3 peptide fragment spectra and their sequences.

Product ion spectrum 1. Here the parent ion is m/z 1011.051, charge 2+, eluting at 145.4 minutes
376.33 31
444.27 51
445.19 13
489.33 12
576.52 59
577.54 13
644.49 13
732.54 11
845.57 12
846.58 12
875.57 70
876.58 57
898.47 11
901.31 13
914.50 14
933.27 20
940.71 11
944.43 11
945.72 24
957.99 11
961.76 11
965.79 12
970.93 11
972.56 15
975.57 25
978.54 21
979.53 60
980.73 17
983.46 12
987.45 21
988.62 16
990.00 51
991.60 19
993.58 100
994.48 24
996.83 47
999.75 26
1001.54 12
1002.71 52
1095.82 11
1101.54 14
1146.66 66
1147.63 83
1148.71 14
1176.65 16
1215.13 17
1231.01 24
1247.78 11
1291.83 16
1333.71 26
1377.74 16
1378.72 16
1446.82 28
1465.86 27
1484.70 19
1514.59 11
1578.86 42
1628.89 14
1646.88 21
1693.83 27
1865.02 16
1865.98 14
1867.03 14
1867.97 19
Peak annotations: y1 +K[TMT6plex] = 376.33, y2 +L = 489.33, y3 +S = 576.52, y5 +WI = 875.57, y8 +GED = 1176.65, y10 +SN = 1377.74, b2 +[TMT6plex]-VD = 444.27, b4 +IS = 644.49, b6 +SN = 845.57, b9 +GED = 1146.66, y6-H2O = 972.56, y11-H2O = 1446.82, b13-NH3 = 1628.89, b2 13C = 445.19, y3 13C = 577.54, y10 13C = 1378.72
Proposed peptide: [TMT6plex]-VDISSNGEDWISLK[TMT6plex]
ID confidence: firm
Competing matches: none close

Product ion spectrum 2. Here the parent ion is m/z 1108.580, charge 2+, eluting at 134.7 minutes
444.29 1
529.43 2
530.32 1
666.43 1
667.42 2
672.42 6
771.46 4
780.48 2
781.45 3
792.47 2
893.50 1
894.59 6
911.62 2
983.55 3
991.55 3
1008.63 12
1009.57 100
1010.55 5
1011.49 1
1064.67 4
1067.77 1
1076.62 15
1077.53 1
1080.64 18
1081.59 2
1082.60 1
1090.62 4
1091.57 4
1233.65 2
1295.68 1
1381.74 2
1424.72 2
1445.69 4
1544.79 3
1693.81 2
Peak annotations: y5 = 792.47, y9 = 1233.65, y11 +PD = 1445.69, y12 +V = 1544.79, b2 +[TMT6plex]-VD = 444.29, b4 +ID = 672.42, b5 +V = 771.46, b7 +PD = 983.55, b10 +VNV = 1295.68, b11 +E = 1424.72, b8-H2O = 1064.67
Proposed peptide: [TMT6plex]-VDIDVPDVNVEGPDM[Oxidation]K[TMT6plex]
ID confidence: good
Competing matches: none close

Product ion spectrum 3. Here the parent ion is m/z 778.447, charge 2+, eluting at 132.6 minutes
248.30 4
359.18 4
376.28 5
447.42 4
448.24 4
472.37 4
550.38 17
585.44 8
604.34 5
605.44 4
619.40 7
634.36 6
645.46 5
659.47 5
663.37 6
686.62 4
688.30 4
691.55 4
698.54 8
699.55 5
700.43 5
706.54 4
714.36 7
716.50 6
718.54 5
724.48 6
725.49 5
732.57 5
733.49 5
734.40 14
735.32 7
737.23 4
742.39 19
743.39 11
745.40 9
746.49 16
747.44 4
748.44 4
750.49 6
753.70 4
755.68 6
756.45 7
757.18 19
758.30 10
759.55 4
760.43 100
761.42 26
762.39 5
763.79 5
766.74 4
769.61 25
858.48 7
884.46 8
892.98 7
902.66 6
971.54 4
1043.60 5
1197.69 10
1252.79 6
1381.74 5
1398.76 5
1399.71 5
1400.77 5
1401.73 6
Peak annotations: y6 = 700.43, y8 +TG = 858.48, y9 +L = 971.54, y11 +LL = 1197.69, b1 +[TMT6plex]-E = 359.18, b2 +L = 472.37, b3 +L = 585.44, b4 +L = 698.54, b10 = 1252.79, b11 +E = 1381.74, prec-H2O^2 = 769.61, b4 13C = 699.55
Proposed peptide: [TMT6plex]-ELLLTGPGLEER
ID confidence: good
Competing matches: none close

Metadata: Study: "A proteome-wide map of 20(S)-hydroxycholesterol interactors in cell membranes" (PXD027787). This one is from Mus musculus. Biotinylated probe pulldowns from NIH3T3 cell lysates; on-bead reduction, alkylation and trypsin digestion; C18 stage-tip desalting; TMT6/TMT10 labelling or label-free; Orbitrap Eclipse with real-time search and Q Exactive HF. enzyme=trypsin. The spectra were recorded with CID fragmentation. Fragment tolerance: 0.5 m/z.